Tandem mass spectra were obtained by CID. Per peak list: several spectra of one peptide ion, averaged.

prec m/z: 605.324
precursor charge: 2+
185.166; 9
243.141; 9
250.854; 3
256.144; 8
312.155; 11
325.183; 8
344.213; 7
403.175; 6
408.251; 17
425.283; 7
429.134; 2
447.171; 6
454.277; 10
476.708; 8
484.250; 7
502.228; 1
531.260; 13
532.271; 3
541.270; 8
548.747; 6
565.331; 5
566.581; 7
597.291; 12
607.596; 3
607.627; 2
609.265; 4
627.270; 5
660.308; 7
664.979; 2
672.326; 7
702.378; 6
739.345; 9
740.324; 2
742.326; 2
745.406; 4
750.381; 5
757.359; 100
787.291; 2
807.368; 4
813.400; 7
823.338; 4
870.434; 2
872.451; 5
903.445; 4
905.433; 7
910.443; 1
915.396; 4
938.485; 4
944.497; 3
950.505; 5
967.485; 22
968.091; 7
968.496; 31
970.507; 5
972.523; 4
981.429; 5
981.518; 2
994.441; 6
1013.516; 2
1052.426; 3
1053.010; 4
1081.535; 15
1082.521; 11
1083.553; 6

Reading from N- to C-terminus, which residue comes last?
Arginine (R)

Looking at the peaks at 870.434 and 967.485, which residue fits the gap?
Peak-to-peak difference 97.051; matches proline (P), residue mass 97.053.

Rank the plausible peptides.
KNPLPEGMAPR
Reliability: secure, 99%
Other contenders: none

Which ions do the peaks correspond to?
757.359 y7
967.485 y9
1081.535 y10
531.260 y5
1082.521 y10 isotope
243.141 b2
739.345 y7-H2O
325.183 NPL internal
541.270 y10++
484.250 y9++
660.308 y6
938.485 b9
532.271 y10-H2O++
870.434 y8
740.324 y7-NH3

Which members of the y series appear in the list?
y5, y6, y7, y8, y9 and y10.

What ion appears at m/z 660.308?
Identity of m/z 660.308: y6 - the last 6 residues (EGMAPR), charge 1+.